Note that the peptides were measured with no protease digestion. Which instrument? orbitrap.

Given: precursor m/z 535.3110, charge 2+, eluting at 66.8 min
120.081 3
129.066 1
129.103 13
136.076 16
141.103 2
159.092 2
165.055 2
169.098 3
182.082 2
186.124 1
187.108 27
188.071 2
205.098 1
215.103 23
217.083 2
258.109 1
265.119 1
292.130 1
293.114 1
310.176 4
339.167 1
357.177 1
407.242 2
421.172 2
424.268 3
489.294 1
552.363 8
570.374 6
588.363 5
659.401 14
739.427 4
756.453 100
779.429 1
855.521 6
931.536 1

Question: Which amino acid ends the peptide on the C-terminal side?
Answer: W, tryptophan.

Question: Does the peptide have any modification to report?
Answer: No modifications to list.

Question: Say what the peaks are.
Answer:
m/z 756.453: y6+
m/z 187.108: a2+
m/z 215.103: b2+
m/z 659.401: y5+
m/z 552.363: int(PAVRK)
m/z 855.521: y7+
m/z 588.363: y4+
m/z 739.427: y6-NH3+
m/z 424.268: int(PAVR)
m/z 169.098: int(PA)
m/z 159.092: imm W
m/z 141.103: int(PA-CO)
m/z 489.294: y3+
m/z 205.098: y1+

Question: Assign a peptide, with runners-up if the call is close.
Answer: DVVPAVRKW (confidence 99%)